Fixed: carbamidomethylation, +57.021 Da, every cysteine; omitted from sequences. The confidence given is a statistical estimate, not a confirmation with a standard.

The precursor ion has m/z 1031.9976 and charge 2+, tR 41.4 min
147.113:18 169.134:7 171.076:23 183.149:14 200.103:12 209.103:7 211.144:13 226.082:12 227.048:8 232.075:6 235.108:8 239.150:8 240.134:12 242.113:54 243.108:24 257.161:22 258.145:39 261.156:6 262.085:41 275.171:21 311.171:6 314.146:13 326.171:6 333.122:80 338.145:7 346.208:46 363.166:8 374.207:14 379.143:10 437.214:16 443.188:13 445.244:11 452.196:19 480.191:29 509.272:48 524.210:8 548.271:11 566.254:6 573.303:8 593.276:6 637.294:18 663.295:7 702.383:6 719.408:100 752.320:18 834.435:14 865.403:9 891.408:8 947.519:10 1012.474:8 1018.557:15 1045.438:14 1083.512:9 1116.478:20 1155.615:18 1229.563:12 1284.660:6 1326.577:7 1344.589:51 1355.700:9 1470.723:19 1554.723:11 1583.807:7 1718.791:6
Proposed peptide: TCAFIDAEHALDPIYAQK [0.99]
Modified residues: only the fixed ones
Share of listed intensity explained: 74%
Bond coverage: 15 of 17
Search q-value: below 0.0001
Protein match: Protein RecA (recA, B6ENH8)
Taxon: Aliivibrio salmonicida
Measured neutral mass: 2061.981 Da
Order not fixed by the main ion series: T1-C2, P13-I14
Interpreted peaks:
147.113	y1
183.149	internal-PI-CO
200.103	internal-AQ
209.103	internal-HA
211.144	internal-PI
232.075	internal-CA
235.108	internal-YA
257.161	y2-H2O
258.145	y2-NH3
262.085	b2
275.171	y2
326.171	internal-LDP
333.122	b3
338.145	internal-AEH
346.208	y3
363.166	internal-YAQ
374.207	internal-PIY
379.143	internal-CAF
437.214	internal-HALD
445.244	internal-PIYA
452.196	a4
480.191	b4
509.272	y4
573.303	internal-PIYAQ
593.276	b5
702.383	y6-NH3
719.408	y6
834.435	y7
947.519	y8
1018.557	y9
1045.438	b9
1116.478	b10
1155.615	y10
1229.563	b11
1284.660	y11
1326.577	b12-H2O
1344.589	b12
1355.700	y12
1470.723	y13
1554.723	b14
1583.807	y14
Probably mixed in: NQAEIDQIM(ox)IDLDGTENK (2+), giving b2 243.108, y2 261.156, b3 314.146, b4 443.188, y5 548.271, y6 663.295, y8 891.408

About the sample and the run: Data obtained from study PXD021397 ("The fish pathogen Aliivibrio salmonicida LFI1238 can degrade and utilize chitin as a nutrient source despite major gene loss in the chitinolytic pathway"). The sample was taken from Aliivibrio salmonicida LFI1238. Digestion enzyme: trypsin. Mass spectrometer Q Exactive, fragmentation HCD.